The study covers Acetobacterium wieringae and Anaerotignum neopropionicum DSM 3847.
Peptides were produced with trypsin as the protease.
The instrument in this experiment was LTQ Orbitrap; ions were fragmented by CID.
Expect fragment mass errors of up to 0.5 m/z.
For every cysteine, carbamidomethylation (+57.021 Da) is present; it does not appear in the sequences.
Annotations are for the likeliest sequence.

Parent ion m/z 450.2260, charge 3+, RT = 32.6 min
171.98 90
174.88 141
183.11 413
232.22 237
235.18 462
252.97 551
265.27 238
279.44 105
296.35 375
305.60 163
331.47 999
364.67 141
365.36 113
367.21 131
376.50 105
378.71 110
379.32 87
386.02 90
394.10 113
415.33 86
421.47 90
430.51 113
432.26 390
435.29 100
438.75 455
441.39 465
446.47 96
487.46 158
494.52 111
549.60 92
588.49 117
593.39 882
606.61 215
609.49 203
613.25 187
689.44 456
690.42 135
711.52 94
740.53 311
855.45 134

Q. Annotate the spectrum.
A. 232.22 y2 +GR; 331.47 y3 +V; 446.47 y4 +D; 593.39 y5 +F; 740.53 y6 +F; 855.45 y7 +D; 606.61 y10++ +DIK; 494.52 b4; 609.49 b5 +D; 305.60 b5++; 378.71 b6++ +F; 235.18 b2-H2O; 252.97 b2 or b6+++

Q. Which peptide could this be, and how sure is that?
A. HDIKDFFDVGR
Probability correct: 99%

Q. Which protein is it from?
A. 3-isopropylmalate dehydratase large subunit (LNN31_06975, A0ABY6HI28, Acetobacterium wieringae), residues 87 to 97; number of other genes with the same peptide: 2.

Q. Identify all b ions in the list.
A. b4, b5 and b6.

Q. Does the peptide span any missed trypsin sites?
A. The missed-cleavage count is 1, with no cut after K4.